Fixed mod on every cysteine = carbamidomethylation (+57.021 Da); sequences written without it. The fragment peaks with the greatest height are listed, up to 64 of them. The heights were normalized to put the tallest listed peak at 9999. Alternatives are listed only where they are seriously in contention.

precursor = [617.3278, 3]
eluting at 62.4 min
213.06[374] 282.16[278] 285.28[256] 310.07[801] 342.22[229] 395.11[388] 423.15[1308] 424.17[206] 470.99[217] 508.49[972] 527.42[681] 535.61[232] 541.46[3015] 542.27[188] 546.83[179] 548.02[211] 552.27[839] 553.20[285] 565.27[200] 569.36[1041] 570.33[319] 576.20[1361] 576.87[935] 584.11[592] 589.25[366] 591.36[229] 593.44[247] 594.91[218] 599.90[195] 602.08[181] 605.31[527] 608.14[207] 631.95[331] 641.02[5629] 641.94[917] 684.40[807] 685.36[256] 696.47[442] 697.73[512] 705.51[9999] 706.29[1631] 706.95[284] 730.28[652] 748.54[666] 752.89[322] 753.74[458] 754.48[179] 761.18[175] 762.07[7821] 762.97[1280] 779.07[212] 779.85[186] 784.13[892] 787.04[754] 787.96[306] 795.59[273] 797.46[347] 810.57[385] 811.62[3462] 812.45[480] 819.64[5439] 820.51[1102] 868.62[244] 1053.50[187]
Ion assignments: y4 = 569.36, y5 = 684.40, y6 = 797.46, y9^2 = 576.87, y10^2 = 641.02, y13^2 = 811.62, y13^3 = 541.46, b9 = 1053.50, b9^2 = 527.42, b5-18 or y4-17 = 552.27, y5 iso1 = 685.36
Proposed sequence: IDQVNQLLELDHQ[Deamidated]KR (confidence 75%) / IDQVNQ[Deamidated]LLELDHQKR (confidence 5%) / another sequence or form (confidence 20%)
Localization is not certain.
Observed mass: 1848.962 Da

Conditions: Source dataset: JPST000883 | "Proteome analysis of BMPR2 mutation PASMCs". Derived from Mus musculus. The proteins had been digested by trypsin. The mass spectrometer was Orbitrap Fusion ETD. Fragments were measured at unit resolution, so match them within 0.5 m/z.